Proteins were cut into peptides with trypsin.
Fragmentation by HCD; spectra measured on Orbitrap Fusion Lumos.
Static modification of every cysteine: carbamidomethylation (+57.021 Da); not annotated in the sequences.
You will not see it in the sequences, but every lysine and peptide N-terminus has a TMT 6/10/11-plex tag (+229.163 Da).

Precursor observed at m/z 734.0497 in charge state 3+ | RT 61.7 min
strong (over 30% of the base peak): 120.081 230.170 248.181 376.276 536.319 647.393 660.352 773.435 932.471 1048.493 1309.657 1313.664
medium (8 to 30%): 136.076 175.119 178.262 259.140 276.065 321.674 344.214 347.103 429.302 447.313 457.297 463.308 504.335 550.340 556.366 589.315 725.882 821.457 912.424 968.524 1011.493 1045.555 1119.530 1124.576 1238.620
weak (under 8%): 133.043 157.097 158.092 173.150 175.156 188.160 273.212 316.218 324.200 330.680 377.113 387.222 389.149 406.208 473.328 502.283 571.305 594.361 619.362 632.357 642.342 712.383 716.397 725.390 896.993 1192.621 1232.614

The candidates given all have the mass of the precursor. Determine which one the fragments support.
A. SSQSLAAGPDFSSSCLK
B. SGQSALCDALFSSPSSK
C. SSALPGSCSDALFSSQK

SGQSALCDALFSSPSSK, option B. The matched b and y ions number 1 for A, 14 for B and 2 for C.

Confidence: firm
Assigned peaks:
- 120.08: Imm-F
- 133.04: Imm-C(cam)
- 230.17: cleaved tag
- 324.20: y_4(2+)
- 347.10: internal CDA
- 376.28: y_1
- 389.15: internal LCD
- 463.31: y_2
- 502.28: b_3
- 550.34: y_3
- 571.31: b_4-H2O
- 589.32: b_4
- 632.36: a_5
- 642.34: b_5-H2O
- 647.39: y_4
- 660.35: b_5
- 773.44: b_6
- 821.46: y_6
- 968.52: y_7
- 1048.49: b_8
- 1119.53: b_9
- 1232.61: b_10